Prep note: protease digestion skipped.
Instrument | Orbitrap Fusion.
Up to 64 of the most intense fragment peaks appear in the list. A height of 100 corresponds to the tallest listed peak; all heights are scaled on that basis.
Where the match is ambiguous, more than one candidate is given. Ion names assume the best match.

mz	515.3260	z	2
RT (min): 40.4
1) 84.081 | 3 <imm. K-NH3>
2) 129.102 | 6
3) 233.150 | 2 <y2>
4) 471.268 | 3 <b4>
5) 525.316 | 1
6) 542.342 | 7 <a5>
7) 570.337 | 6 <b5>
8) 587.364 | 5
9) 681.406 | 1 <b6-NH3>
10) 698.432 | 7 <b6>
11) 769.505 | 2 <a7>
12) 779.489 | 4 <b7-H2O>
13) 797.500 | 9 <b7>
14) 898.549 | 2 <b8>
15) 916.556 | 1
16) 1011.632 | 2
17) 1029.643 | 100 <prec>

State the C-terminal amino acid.
That is leucine or isoleucine (L/I).

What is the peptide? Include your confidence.
RVTNVKVTL, almost certain, 99%

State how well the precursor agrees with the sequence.
The calculated m/z is 515.3244, so the error is +3.1 ppm.

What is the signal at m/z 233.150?
m/z 233.150: y2, the last 2 residues (TL), charge 1+.